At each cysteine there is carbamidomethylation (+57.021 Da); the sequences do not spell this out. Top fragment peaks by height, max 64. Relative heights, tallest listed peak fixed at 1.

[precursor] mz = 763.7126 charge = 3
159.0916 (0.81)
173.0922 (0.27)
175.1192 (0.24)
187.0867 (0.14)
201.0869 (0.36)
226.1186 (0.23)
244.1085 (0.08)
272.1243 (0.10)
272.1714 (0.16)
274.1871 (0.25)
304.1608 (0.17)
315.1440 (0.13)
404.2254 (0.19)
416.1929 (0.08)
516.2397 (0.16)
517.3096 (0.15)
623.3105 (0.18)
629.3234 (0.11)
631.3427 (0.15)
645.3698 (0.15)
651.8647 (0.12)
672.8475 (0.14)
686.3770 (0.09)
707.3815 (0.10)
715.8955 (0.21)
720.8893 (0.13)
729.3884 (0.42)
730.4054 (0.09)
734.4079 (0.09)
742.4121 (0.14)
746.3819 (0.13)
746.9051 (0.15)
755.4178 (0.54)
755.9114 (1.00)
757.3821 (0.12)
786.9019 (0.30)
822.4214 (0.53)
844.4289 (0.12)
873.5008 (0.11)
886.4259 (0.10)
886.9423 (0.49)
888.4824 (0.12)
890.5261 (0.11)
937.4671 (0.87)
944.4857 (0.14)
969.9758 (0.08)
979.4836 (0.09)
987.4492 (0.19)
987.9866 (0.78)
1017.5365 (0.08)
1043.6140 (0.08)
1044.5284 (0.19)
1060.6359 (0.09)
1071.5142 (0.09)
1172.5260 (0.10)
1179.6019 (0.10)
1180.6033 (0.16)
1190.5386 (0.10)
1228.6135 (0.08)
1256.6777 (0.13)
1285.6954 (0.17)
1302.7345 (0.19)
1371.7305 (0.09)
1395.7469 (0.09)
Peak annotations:
| m/z | ion |
|---|---|
| 175.1192 | y(1) +R |
| 274.1871 | y(2) +V |
| 631.3427 | y(5) +VEE |
| 623.3105 | y(11)(2+) |
| 672.8475 | y(12)(2+) +V |
| 729.3884 | y(13)(2+) +L |
| 786.9019 | y(14)(2+) +D |
| 822.4214 | y(15)(2+) +A |
| 886.9423 | y(16)(2+) +E |
| 937.4671 | y(17)(2+) +T |
| 987.9866 | y(18)(2+) +T |
| 315.1440 | b(3) +AGW |
| 416.1929 | b(4) +T |
| 979.4836 | y(18)-NH3(2+) |
| 173.0922 | internal EA-CO |
| 201.0869 | internal EA |
| 244.1085 | internal GW |
| 159.0916 | immonium W |
Proposed sequence: AGWTTEADLVGGQRTDVEEVR (high)
Molecular formula: C96H153N29O36; Precursor mass error: +5.5 ppm; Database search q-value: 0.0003; Organism: Frankia alni

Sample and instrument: The sample under study is from Frankia alni ACN14a. Sample conditions: strain: ACN14a. The digesting enzyme was trypsin. MS instrument: Q Exactive.